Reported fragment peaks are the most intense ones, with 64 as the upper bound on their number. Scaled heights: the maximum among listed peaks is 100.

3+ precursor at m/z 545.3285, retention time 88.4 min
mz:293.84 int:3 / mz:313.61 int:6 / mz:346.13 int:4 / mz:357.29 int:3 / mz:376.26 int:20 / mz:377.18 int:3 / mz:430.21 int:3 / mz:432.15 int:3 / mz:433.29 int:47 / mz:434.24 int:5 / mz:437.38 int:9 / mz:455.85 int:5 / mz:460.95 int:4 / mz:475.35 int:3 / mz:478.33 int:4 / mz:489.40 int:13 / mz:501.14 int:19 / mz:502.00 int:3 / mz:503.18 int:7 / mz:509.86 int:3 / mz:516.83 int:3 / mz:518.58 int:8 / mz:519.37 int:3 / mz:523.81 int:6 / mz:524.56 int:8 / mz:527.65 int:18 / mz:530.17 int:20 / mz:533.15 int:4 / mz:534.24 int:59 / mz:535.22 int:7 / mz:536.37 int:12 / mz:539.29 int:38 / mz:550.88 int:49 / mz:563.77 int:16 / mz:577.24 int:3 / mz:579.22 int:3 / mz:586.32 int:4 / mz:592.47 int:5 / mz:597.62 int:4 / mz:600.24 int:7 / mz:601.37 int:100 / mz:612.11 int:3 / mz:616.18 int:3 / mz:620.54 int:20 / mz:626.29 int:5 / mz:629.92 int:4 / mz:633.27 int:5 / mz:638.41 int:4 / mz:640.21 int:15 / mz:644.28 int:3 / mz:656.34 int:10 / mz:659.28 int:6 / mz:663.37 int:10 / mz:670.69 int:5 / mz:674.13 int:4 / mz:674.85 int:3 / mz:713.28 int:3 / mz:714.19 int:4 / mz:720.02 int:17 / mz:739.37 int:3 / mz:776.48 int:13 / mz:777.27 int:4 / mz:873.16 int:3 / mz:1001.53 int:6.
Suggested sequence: (tmt)-SLLIGC(cam)QVTGK(tmt) - 0.99
Modified residues: a TMT 6/10/11-plex tag on the N-terminus, carbamidomethylation on C6 and a TMT 6/10/11-plex tag on K11; Elemental formula: C66[13C]8H130N16[15N]2O20S; Calculated monoisotopic mass: 1632.9639 Da; Precursor error: -0.1 ppm; Cleavages seen: 7 of 10; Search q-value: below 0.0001; Source protein: ATP-sensitive inward rectifier potassium channel 10 (Kcnj10, Q9JM63); Protein positions: 206-216; Species: Mus musculus; Order taken from the database: S1-L2, G5-C6
Annotated peaks:
mz:293.84 int:3 (unassigned) / mz:313.61 int:6 (unassigned) / mz:346.13 int:4 (unassigned) / mz:357.29 int:3 (unassigned) / mz:376.26 int:20 (y1) / mz:377.18 int:3 (y1 M+1) / mz:430.21 int:3 (b2) / mz:432.15 int:3 (unassigned) / mz:433.29 int:47 (y2) / mz:434.24 int:5 (y2 M+1) / mz:437.38 int:9 (b6++) / mz:455.85 int:5 (unassigned) / mz:460.95 int:4 (unassigned) / mz:475.35 int:3 (unassigned) / mz:478.33 int:4 (unassigned) / mz:489.40 int:13 (unassigned) / mz:501.14 int:19 (b7++) / mz:502.00 int:3 (unassigned) / mz:503.18 int:7 (unassigned) / mz:509.86 int:3 (unassigned) / mz:516.83 int:3 (unassigned) / mz:518.58 int:8 (unassigned) / mz:519.37 int:3 (unassigned) / mz:523.81 int:6 (unassigned) / mz:524.56 int:8 (unassigned) / mz:527.65 int:18 (unassigned) / mz:530.17 int:20 (unassigned) / mz:533.15 int:4 (unassigned) / mz:534.24 int:59 (y3) / mz:535.22 int:7 (y3 M+1) / mz:536.37 int:12 (unassigned) / mz:539.29 int:38 (prec-H2O+++) / mz:550.88 int:49 (b8++) / mz:563.77 int:16 (unassigned) / mz:577.24 int:3 (unassigned) / mz:579.22 int:3 (unassigned) / mz:586.32 int:4 (unassigned) / mz:592.47 int:5 (unassigned) / mz:597.62 int:4 (unassigned) / mz:600.24 int:7 (unassigned) / mz:601.37 int:100 (b9++) / mz:612.11 int:3 (unassigned) / mz:616.18 int:3 (unassigned) / mz:620.54 int:20 (unassigned) / mz:626.29 int:5 (unassigned) / mz:629.92 int:4 (unassigned) / mz:633.27 int:5 (unassigned) / mz:638.41 int:4 (b4-H2O) / mz:640.21 int:15 (unassigned) / mz:644.28 int:3 (unassigned) / mz:656.34 int:10 (b4) / mz:659.28 int:6 (unassigned) / mz:663.37 int:10 (unassigned) / mz:670.69 int:5 (unassigned) / mz:674.13 int:4 (unassigned) / mz:674.85 int:3 (unassigned) / mz:713.28 int:3 (unassigned) / mz:714.19 int:4 (unassigned) / mz:720.02 int:17 (unassigned) / mz:739.37 int:3 (unassigned) / mz:776.48 int:13 (unassigned) / mz:777.27 int:4 (unassigned) / mz:873.16 int:3 (unassigned) / mz:1001.53 int:6 (b7).

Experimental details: Origin (species): Mus musculus. The sample was digested using trypsin. Peptide fragmentation: CID. Fragment masses are of low resolution, good to about 0.5 m/z.